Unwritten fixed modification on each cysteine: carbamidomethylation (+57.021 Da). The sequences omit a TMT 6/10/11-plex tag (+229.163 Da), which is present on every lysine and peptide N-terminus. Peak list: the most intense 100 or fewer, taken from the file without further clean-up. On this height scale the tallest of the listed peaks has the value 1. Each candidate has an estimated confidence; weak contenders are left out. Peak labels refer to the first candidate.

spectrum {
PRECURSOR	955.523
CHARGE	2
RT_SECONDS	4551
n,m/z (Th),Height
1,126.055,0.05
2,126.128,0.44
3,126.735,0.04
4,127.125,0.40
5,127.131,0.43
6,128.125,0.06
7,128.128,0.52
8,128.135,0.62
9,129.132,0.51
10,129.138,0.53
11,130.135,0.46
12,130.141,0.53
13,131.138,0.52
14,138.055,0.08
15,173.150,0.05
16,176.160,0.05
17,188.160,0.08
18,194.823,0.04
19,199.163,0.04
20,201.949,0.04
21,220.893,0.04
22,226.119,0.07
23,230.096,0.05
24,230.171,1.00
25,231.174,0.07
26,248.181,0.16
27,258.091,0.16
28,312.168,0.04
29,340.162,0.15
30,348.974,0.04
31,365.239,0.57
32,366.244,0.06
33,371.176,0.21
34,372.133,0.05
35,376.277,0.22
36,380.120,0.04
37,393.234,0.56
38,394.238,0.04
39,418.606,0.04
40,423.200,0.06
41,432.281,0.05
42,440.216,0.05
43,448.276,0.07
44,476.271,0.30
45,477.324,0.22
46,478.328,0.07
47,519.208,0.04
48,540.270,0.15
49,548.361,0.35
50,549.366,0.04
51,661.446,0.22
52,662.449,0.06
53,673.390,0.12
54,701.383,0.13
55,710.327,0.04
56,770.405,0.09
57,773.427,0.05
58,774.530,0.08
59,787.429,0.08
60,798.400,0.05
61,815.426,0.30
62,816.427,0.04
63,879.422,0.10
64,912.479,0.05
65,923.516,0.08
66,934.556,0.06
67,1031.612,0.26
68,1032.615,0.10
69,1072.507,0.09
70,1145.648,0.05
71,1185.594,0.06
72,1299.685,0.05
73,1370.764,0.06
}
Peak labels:
ion	m/z
y_1 +K	376.277
y_2 +T	477.324
y_3 +A	548.361
y_4 +I	661.446
y_5 +I	774.530
y_6 +C	934.556
y_7 +P	1031.612
y_8 +N	1145.648
y_10 +PQ	1370.764
b_1 +Y	393.234
b_2 +M[+15.9949]	540.270
b_5 +PQN	879.422
b_2-64	476.271
b_4-64	701.383
b_5-64	815.426
b_6-64	912.479
b_7-64	1072.507
b_8-64	1185.594
a_1	365.239
precursor-64^2+	923.516
internal PQ	226.119
internal PC-28	230.096
internal PC	258.091
internal PQN	340.162
internal PCI	371.176
internal NPC	372.133
internal PQNPCI	710.327
intact tag	230.171
tag reporter	126.128
tag reporter	127.125
tag reporter	127.131
tag reporter	128.125
tag reporter	128.128
tag reporter	128.135
tag reporter	129.132
tag reporter	129.138
tag reporter	130.135
tag reporter	130.141
tag reporter	131.138
intact tag iso1	231.174
a_1 iso1	366.244
b_1 iso1	394.238
y_2 iso1	478.328
y_3 iso1	549.366
y_4 iso1	662.449
b_5-64 iso1	816.427
y_7 iso1	1032.615
Rank 1: YM[+15.9949]PQNPCIIATK
Est. probability: 99%
Molecular formula: C79[13C]8H142N18[15N]2O23S2; Share of listed intensity explained: 88%; Bonds covered: 10 of 11; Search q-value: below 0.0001; Taxon: Mus musculus; Measured neutral mass: 1909.031 Da; Order not fixed by the main ion series: P3-Q4

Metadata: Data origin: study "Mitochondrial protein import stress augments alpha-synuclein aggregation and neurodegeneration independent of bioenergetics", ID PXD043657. The sample comes from Mus musculus. The proteins were cleaved with trypsin. These spectra were measured on Orbitrap Fusion Lumos.